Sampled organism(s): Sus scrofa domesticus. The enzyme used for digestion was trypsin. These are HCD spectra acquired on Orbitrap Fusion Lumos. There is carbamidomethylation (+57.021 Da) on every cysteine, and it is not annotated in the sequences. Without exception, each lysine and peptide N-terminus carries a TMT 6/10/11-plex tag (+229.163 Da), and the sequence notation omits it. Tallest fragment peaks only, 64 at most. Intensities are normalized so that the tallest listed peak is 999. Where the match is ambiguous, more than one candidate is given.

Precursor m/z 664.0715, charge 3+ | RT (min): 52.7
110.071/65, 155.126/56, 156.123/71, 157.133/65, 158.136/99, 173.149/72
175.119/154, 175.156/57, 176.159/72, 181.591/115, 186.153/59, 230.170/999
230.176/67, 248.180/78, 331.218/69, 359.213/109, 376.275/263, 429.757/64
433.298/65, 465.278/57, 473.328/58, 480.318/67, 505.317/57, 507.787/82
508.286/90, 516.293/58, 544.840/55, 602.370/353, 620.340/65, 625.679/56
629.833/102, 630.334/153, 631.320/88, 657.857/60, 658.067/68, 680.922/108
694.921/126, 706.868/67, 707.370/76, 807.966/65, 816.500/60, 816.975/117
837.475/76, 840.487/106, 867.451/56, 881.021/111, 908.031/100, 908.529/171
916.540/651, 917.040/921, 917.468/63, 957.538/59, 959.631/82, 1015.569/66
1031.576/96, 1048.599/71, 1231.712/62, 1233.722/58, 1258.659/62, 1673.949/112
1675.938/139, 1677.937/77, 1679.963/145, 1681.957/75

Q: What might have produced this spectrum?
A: EGKEEKPEK
Reliability: 0.99
Other possibilities: none

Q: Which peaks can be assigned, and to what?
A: 230.170 is intact tag, 331.218 is a1+, 359.213 is b1+, 376.275 is y1+, 480.318 is y4++, 505.317 is y2+, 516.293 is b5++, 544.840 is y5++, 602.370 is y3+, 658.067 is parent-H2O+++, 694.921 is b6++, 807.966 is b8++, 816.500 is y8++, 959.631 is y4+, 1031.576 is b5+

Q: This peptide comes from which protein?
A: Brain abundant membrane attached signal protein 1 (BASP1, A0A8D0PSH7), residues 53 to 61.

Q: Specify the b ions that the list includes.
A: b1, b5, b6 and b8.

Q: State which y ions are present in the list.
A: y1, y2, y3, y4, y5 and y8.